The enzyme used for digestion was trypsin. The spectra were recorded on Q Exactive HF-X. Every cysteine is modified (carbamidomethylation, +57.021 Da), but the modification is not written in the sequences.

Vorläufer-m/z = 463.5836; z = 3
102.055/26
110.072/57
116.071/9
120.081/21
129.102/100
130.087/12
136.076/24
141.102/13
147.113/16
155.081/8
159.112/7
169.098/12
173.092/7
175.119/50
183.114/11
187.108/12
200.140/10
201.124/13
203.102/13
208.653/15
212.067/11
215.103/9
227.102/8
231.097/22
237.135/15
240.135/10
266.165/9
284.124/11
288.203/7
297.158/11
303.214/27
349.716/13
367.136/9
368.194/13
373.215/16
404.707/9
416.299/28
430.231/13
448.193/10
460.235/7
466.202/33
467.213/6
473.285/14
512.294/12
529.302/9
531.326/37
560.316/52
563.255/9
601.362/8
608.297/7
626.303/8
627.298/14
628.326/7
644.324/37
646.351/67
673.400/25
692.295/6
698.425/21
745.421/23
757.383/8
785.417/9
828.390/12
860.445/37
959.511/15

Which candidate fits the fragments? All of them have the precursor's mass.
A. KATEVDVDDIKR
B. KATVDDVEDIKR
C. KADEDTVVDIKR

The peptide is KATEVDVDDIKR (A).

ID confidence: 99%
Matched peaks: immonium E 102.055 | y1 175.119 | b2-NH3 183.114 | b2 200.140 | y3^2+ 208.653 | y4^2+ 266.165 | y2 303.214 | y6^2+ 373.215 | y3 416.299 | b4 430.231 | b5 529.302 | y4 531.326 | b6-NH3 627.298 | b6 644.324 | y5 646.351 | y6 745.421 | y7 860.445 | y8 959.511